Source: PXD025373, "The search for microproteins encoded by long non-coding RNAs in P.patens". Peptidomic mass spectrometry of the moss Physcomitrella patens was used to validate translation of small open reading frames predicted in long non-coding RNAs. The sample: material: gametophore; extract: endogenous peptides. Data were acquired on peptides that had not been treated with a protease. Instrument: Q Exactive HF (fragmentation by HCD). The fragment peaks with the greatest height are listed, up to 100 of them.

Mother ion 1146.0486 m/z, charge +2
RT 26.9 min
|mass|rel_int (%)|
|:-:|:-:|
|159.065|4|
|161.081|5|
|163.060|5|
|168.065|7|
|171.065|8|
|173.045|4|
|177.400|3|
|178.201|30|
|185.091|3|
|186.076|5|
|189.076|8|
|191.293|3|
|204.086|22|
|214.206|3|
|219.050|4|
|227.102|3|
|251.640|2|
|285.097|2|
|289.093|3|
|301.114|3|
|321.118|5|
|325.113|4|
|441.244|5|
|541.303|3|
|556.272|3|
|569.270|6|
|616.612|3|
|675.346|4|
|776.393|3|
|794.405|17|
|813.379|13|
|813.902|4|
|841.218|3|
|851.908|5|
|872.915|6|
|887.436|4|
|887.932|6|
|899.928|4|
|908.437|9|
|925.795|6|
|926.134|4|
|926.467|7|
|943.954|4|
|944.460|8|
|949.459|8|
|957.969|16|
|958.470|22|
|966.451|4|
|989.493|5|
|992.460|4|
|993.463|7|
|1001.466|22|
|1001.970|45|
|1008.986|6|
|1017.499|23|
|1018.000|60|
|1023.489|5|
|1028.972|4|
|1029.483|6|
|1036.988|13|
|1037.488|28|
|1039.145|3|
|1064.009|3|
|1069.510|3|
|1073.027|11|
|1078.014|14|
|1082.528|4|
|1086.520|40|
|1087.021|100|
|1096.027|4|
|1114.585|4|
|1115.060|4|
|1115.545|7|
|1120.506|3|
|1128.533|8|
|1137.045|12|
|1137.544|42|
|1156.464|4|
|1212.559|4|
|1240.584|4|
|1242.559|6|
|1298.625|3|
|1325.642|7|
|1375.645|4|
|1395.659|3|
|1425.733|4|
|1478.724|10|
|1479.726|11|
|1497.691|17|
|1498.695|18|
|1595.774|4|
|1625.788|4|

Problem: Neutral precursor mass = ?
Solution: A neutral mass of 2290.083 Da follows from (m/z − 1.00728) × 2.

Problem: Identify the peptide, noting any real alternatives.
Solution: AGEPGTGKDERNLGDKFNDAVT
Estimated confidence: very strong
Alternative assignments: none in contention

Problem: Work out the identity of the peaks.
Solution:
b21 2+ isotope: 1087.021
b19 2+ isotope: 1001.970
p-NH3 2+: 1137.544
b21 2+: 1086.520
b20 2+ isotope: 1037.488
y19 2+: 1017.499
b19 2+: 1001.466
b15 isotope: 1498.695
b15: 1497.691
y7: 794.405
b21-NH3 2+: 1078.014
b20 2+: 1036.988
b9: 813.379
p-H2O 2+: 1137.045
y13 isotope: 1479.726
y13: 1478.724
b18 2+ isotope: 944.460
b13: 1325.642
y19-NH3 2+: 1008.986
int. PGTGK: 441.244
b12: 1212.559
b18 2+: 943.954
y12 2+: 675.346
b19-H2O 2+: 992.460
y9: 966.451
b16: 1625.788
int. NDA: 301.114
y7-H2O: 776.393
int. PGTGKD: 556.272

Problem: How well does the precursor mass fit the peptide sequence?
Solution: The theoretical m/z is 1146.0486, which gives an error of 0.0 ppm.

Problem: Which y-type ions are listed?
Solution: y7, y9, y12, y13 and y19.

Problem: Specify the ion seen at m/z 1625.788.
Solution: That's b16 at m/z 1625.788, in other words the first 16 residues (AGEPGTGKDERNLGDK), charge 1+.

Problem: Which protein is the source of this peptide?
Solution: Uncharacterized protein (LOC112279575, A0A2K1KUE8), residues 50 to 71.